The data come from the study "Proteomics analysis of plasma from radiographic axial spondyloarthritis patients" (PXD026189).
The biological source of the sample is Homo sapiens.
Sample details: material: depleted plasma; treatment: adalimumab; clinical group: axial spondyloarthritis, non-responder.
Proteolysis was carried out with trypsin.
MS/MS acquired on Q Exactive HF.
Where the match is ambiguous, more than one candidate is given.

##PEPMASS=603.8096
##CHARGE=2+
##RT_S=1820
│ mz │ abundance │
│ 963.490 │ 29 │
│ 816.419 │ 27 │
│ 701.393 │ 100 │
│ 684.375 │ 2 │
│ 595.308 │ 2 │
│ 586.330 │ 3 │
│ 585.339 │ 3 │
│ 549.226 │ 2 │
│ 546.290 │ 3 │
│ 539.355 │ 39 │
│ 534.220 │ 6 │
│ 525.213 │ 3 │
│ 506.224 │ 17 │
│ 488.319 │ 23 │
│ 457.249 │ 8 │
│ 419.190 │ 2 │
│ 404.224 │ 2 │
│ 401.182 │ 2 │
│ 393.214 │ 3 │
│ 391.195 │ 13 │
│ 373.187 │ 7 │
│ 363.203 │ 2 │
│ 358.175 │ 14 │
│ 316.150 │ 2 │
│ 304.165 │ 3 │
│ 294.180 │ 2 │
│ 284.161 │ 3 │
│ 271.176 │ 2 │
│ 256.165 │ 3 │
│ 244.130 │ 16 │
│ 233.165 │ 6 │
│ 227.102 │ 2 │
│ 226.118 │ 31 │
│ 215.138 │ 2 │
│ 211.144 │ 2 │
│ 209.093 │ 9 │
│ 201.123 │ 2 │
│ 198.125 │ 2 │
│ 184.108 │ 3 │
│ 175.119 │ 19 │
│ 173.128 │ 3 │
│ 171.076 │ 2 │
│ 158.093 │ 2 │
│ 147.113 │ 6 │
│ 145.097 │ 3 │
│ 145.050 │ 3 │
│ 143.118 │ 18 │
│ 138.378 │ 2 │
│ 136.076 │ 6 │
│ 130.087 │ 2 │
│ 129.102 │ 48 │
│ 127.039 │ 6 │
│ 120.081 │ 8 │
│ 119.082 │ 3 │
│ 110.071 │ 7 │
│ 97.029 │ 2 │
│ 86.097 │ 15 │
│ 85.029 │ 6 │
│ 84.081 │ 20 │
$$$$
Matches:
  N[Deamidated]KFDPSLTQR	confident
Elemental formula: C52H83N15O18 | Theoretical neutral mass: 1205.6041 Da | Explained intensity: 56% | Source protein: Alpha-2-antiplasmin (SERPINF2, P08697) | Neutral mass: 1205.605 Da
Ions assigned: immonium K-NH3 (84.081), immonium L/I (86.097), immonium F (120.081), y1-NH3 (158.093), internal SL-CO (173.128), y1 (175.119), internal SL (201.123), internal LT (215.138), b2-H2O (226.118), b2-NH3 (227.102), b2 (244.130), a3 (363.203), b3-H2O (373.187), b3 (391.195), y3 (404.224), b4 (506.224), y9^2 (546.290), y5-H2O (586.330), y6-NH3 (684.375), y6 (701.393), y7 (816.419), y8 (963.490)